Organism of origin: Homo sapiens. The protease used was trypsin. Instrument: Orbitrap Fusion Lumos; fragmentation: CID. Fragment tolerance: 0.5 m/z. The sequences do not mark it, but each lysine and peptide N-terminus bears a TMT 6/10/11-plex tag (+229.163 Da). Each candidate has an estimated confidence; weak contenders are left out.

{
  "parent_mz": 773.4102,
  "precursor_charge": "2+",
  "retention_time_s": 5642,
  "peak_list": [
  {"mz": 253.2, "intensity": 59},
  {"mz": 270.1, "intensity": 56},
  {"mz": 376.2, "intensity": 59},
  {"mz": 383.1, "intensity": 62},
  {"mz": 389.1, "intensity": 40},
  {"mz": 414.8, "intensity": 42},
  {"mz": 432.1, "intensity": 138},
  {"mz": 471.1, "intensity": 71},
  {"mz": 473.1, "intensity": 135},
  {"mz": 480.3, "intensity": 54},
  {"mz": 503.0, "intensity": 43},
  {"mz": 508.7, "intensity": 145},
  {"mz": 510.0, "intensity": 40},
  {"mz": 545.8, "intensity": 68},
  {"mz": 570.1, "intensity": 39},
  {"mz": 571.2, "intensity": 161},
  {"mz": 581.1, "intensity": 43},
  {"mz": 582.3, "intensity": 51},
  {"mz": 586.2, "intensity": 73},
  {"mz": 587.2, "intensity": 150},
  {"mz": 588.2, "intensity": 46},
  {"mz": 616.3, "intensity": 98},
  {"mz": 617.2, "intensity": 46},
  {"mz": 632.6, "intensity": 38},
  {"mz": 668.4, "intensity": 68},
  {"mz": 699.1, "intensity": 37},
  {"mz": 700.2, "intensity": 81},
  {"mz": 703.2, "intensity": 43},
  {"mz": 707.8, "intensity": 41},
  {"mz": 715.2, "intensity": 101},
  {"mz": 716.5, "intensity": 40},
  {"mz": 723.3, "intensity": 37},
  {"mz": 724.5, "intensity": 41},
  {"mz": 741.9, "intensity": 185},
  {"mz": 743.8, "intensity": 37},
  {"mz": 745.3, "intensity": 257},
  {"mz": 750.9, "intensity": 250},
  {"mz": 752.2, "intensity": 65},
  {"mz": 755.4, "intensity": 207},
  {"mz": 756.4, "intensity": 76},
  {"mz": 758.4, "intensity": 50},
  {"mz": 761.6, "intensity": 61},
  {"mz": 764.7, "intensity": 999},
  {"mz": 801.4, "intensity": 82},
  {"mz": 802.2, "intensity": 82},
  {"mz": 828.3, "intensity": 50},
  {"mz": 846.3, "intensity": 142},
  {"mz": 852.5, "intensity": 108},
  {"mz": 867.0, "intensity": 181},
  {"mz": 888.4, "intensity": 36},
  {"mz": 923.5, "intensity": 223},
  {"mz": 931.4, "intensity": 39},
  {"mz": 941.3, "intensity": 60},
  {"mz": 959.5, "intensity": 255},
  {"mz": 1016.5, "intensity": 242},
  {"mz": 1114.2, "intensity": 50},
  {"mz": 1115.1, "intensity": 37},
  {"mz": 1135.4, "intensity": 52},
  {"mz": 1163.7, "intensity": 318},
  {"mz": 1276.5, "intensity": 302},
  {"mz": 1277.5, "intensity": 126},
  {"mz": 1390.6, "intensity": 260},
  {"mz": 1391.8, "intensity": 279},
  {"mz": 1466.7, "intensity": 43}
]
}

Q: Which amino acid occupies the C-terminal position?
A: Histidine [H].

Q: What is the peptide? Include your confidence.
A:
  SDALETLGFLNH: near certain, 99%

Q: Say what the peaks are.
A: 270.1 = y2; 383.1 = y3; 432.1 = b2; 503.0 = b3; 570.1 = y5-NH3; 587.2 = y5; 616.3 = b4; 617.2 = b4 M+1; 700.2 = y6; 745.3 = b5; 764.7 = precursor-H2O^2; 801.4 = y7; 828.3 = b6-H2O; 846.3 = b6; 931.4 = a7; 941.3 = b7-H2O; 959.5 = b7; 1016.5 = b8; 1135.4 = a9; 1163.7 = b9; 1276.5 = b10; 1277.5 = b10 M+1; 1390.6 = b11

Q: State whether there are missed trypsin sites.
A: Count: 0.